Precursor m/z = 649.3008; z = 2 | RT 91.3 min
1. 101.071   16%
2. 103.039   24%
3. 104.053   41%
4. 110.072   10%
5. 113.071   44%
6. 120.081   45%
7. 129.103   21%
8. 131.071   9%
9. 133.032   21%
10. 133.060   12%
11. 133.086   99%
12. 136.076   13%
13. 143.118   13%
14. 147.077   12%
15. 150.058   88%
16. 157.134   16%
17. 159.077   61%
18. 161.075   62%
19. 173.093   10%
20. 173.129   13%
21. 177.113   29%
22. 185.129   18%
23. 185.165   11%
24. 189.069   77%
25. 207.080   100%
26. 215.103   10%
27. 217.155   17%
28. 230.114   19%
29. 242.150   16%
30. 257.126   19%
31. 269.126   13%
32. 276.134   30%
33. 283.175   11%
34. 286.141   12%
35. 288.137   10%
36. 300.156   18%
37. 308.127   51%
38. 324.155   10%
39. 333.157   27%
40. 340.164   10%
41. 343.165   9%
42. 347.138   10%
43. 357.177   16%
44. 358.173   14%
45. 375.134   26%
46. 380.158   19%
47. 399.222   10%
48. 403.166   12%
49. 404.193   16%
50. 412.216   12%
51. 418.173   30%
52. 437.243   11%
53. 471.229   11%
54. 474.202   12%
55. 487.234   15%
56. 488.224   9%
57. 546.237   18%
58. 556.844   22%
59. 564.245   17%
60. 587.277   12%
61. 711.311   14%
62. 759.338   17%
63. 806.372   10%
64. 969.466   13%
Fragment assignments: 150.058 (y1 +M), 207.080 (y2 +G), 308.127 (y3 +T), 564.245 (y6 +QGA), 711.311 (y7 +F), 189.069 (b2 +GM), 288.137 (b3 +V), 403.166 (b4 +D), 474.202 (b5 +A), 418.173 (y5-H2O), 546.237 (y6-H2O), 161.075 (a2), 157.134 (internal AL-CO), 159.077 (internal TG), 173.093 (internal AT), 185.129 (internal AL), 215.103 (internal VD), 230.114 (internal GAT), 257.126 (internal QGA), 276.134 (internal FQ), 286.141 (internal VDA), 300.156 (internal DAL), 333.157 (internal FQG), 358.173 (internal QGAT), 399.222 (internal VDAL), 404.193 (internal FQGA), 101.071 (immonium Q), 104.053 (immonium M), 120.081 (immonium F)
Putative peptide: GMVDALFQGATGM (99%)
Chemical formula: C55H88N14O18S2
Calculated mass: 1296.5842 Da
Intensity explained: 58%
Measured neutral mass: 1296.587 Da
Specificity: one end was not made by the enzyme

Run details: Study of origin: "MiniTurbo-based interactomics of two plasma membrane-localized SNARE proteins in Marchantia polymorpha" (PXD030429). Derived from Marchantia polymorpha. Digestion protease: trypsin. Spectra from Q Exactive, fragmentation method HCD.